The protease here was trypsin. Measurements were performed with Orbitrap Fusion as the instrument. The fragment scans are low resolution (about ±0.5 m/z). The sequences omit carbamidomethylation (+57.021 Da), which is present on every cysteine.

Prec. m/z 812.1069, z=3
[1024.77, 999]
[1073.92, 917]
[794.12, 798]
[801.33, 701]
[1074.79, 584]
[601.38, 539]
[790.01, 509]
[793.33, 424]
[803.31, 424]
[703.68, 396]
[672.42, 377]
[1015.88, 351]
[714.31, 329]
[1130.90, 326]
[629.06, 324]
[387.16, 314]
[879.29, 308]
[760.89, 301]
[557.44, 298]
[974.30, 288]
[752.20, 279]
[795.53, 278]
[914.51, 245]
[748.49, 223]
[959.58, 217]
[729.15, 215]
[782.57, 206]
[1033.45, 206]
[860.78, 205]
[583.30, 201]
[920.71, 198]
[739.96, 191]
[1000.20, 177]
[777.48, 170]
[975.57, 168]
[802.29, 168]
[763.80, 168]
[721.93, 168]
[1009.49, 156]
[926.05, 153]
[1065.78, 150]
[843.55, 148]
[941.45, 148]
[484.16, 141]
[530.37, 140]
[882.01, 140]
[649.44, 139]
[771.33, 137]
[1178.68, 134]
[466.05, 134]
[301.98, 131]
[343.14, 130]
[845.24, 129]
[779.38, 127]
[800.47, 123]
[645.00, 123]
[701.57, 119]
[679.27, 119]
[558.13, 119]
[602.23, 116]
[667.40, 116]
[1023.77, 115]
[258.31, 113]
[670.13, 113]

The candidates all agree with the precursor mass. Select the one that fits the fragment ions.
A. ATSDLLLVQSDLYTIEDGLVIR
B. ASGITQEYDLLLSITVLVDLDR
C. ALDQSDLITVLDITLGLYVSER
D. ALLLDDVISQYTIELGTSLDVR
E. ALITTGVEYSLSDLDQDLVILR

Final answer: A, ATSDLLLVQSDLYTIEDGLVIR.

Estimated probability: 99%
What each peak is: 387.16 is y3 | 557.44 is y5 | 583.30 is b6-H2O | 601.38 is b6 | 602.23 is b6 M+1 | 629.06 is b12^2 | 672.42 is y6 | 701.57 is b13-H2O^2 | 703.68 is y12^2 | 714.31 is b7 | 760.89 is b14^2 | 795.53 is b8-H2O | 801.33 is y7 | 802.29 is y7 M+1 | 882.01 is b16^2 | 914.51 is y8 | 941.45 is b9 | 974.30 is y17^2 | 1015.88 is y9 or b19-H2O^2 | 1024.77 is b19^2 | 1073.92 is b20^2 | 1130.90 is b21^2 | 1178.68 is y10